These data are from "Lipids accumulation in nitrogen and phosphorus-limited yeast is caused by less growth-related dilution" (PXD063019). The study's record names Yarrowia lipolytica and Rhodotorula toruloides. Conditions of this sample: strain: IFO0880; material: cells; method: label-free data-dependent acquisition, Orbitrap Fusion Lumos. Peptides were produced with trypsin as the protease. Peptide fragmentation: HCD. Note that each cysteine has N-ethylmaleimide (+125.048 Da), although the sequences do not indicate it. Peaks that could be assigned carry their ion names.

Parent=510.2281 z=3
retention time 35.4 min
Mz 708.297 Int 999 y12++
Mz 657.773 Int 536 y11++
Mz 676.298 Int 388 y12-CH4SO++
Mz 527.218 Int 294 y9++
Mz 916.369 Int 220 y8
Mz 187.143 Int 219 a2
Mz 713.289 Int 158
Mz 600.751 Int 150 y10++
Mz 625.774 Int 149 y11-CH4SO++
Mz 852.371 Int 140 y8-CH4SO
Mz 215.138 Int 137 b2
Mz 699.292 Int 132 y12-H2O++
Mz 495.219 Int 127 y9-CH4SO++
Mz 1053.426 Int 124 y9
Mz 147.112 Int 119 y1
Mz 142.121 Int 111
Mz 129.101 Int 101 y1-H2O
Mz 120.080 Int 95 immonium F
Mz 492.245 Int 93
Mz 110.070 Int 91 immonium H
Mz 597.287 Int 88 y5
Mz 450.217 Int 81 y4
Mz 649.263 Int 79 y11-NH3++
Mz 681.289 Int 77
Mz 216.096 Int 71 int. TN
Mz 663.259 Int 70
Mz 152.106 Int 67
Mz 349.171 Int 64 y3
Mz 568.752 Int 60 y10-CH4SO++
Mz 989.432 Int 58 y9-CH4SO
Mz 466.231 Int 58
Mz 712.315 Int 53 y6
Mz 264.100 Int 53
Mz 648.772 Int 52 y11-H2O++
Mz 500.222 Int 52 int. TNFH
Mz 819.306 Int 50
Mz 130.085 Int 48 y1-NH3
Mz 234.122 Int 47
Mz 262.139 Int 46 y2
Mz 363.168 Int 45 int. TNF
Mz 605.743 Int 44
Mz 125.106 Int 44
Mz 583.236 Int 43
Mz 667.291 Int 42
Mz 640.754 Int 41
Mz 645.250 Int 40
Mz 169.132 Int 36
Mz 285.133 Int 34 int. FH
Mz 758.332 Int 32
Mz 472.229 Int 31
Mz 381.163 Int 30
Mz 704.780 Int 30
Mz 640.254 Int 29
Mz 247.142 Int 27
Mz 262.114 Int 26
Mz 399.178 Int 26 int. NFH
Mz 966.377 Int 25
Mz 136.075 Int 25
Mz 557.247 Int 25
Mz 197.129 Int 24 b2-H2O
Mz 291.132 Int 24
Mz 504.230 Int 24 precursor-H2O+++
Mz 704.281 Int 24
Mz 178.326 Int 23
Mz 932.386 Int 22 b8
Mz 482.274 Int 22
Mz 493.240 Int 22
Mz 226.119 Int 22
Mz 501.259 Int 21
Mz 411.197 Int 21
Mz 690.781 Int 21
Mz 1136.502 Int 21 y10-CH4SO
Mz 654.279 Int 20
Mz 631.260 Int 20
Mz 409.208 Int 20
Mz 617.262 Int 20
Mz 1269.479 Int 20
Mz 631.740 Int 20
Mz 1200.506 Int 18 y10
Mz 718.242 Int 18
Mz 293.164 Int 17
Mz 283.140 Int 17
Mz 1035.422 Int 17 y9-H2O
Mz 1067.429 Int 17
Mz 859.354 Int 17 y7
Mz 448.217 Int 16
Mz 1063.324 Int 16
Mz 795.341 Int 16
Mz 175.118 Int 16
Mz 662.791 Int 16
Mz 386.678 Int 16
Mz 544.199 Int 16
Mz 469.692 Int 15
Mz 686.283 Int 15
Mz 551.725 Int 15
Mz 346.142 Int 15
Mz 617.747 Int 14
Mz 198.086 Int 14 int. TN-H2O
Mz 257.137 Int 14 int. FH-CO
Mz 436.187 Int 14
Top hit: LTNFHGM(+15.99)DFTSDK
Reliability: 99%
Modified residues: oxidation on M7
Calculated mass: 1527.6664 Da
Cleavages seen: 12 of 12
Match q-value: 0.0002
Species: Rhodotorula toruloides
Observed mass: 1527.662 Da
Order not fixed by the main ion series: none